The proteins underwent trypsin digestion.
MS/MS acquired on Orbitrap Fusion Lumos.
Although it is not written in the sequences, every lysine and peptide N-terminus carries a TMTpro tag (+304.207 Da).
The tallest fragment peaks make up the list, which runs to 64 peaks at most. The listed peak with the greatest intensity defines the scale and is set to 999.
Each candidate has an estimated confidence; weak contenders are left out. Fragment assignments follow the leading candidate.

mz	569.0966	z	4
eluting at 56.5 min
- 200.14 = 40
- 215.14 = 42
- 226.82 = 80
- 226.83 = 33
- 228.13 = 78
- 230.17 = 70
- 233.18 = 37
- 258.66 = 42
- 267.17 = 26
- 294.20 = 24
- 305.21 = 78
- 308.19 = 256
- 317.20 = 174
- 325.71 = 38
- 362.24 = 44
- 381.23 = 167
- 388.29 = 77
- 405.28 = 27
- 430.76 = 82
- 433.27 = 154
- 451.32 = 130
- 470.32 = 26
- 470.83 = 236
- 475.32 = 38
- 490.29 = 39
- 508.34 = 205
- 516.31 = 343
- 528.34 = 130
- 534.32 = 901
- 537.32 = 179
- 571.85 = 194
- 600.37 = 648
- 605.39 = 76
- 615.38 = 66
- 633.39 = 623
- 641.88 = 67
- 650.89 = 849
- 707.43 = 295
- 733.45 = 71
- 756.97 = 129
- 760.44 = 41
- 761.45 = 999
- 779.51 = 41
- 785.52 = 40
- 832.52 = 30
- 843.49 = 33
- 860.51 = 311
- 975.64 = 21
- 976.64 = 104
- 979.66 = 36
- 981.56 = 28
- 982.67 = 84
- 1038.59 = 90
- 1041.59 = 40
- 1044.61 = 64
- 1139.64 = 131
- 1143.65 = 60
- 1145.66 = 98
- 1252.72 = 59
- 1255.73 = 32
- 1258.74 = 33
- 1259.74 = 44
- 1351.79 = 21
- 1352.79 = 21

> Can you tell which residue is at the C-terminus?
Lysine (K)

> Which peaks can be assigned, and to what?
451.32,y1 +K
508.34,y2 +G
470.83,y3++ +K
528.34,y4++ +D
571.85,y5++ +S
600.37,y6++ +G
650.89,y7++ +T
707.43,y8++ +I
756.97,y9++ +V
362.24,b1 +G
433.27,b2 +A
534.32,b3 +T
633.39,b4 +V
761.45,b5 +Q
860.51,b6 +V
641.88,y7-H2O++
516.31,b3-H2O
615.38,b4-H2O
843.49,b6-NH3
405.28,a2
605.39,a4
733.45,a5
832.52,a6
200.14,VQ-CO internal
215.14,IT internal
228.13,VQ internal
305.21,whole tag

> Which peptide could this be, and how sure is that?
GATVQVITGSDKGK - almost certain, 99%

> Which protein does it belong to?
Large ribosomal subunit protein uL24 (rplX, Q6MPB7), residues 8 to 21.

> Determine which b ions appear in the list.
b1, b2, b3, b4, b5 and b6.